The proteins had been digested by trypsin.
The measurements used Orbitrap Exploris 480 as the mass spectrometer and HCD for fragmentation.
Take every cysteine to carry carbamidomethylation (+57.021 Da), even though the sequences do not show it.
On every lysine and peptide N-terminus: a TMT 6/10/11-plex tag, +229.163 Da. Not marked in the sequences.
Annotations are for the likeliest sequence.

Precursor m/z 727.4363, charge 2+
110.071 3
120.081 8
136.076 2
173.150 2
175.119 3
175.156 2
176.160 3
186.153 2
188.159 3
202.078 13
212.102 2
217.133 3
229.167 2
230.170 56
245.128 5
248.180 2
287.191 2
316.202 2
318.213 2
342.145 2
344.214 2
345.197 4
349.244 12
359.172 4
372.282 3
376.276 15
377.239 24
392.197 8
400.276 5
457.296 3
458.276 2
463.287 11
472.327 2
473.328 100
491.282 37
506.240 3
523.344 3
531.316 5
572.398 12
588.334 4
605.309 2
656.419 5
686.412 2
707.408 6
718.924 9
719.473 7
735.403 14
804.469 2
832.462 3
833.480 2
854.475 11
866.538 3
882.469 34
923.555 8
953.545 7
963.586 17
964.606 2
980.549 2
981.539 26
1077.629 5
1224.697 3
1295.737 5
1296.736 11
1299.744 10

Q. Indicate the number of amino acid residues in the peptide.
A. 8 residues long.

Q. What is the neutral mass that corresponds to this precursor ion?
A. Neutral mass: 1452.858 Da; formula: (m/z − 1.00728) × 2.

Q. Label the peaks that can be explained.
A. 376.28 (y1 +K), 473.33 (y2 +P), 572.40 (y3 +V), 866.54 (y5 +FF), 963.59 (y6 +P), 1077.63 (y7 +N), 377.24 (b1 +F), 491.28 (b2 +N), 588.33 (b3 +P), 735.40 (b4 +F), 882.47 (b5 +F), 981.54 (b6 +V), 349.24 (a1), 463.29 (a2), 707.41 (a4), 854.48 (a5), 953.55 (a6), 718.92 (prec-NH3^2), 212.10 (int(NP)), 217.13 (int(PF-CO)), 245.13 (int(PF)), 359.17 (int(NPF)), 392.20 (int(PFF)), 506.24 (int(NPFF)), 120.08 (imm F), 230.17 (tag ion)

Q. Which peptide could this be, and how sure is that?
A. FNPFFVPK
Assignment confidence: confident, 99%
Other contenders: none

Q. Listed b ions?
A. b1, b2, b3, b4, b5 and b6.

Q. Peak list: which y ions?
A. y1, y2, y3, y5, y6 and y7.

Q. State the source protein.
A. 3-oxoacyl-[acyl-carrier-protein] synthase 2 (AOB46_08325, A0A0N1KTD3, Chryseobacterium indologenes), residues 129 to 136; the same sequence is also encoded elsewhere (other genes: 3).

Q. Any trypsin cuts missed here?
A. It has none.